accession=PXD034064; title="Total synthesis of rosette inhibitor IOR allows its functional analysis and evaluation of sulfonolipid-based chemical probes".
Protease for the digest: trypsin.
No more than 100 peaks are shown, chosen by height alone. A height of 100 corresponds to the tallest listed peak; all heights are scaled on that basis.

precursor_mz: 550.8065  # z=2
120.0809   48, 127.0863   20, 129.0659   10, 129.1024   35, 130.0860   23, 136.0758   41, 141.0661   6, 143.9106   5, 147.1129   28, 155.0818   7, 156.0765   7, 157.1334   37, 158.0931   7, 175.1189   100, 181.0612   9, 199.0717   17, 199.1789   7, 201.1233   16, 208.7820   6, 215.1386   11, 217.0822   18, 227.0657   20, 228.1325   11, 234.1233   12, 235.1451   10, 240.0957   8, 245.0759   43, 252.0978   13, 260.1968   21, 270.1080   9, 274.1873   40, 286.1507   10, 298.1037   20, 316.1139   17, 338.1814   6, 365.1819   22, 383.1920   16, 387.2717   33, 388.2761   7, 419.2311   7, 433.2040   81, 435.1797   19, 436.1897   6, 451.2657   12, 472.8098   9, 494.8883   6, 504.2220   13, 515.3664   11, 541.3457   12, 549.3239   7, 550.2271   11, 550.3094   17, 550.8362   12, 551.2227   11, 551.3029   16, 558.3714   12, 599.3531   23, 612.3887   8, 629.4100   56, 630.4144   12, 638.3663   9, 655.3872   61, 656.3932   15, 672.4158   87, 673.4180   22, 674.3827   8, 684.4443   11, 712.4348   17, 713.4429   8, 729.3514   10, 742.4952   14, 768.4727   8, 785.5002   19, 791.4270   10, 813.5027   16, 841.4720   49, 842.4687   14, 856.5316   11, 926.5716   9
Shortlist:
#1 EDAINK(+43.01)LVR: 90%
PTMs: carbamylation on K6 | Mass error: -0.1 ppm | Bond coverage: 7 of 8 | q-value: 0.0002 | Organism: Salpingoeca rosetta
Peak annotations: y_1-NH3+ at 158.0931, y_1+ at 175.1189, a_2+ at 217.0822, b_2-H2O+ at 227.0657, b_2+ at 245.0759, y_2+ at 274.1873, b_3-H2O+ at 298.1037, b_3+ at 316.1139, y_3+ at 387.2717, y_3+ M+1 at 388.2761, y_4-NH3+ at 541.3457, y_4+ at 558.3714, y_5-NH3+ at 655.3872, y_5-NH3+ M+1 at 656.3932, y_5+ at 672.4158, y_5+ M+1 at 673.4180, y_6-NH3+ at 768.4727, y_6+ at 785.5002, y_7+ at 856.5316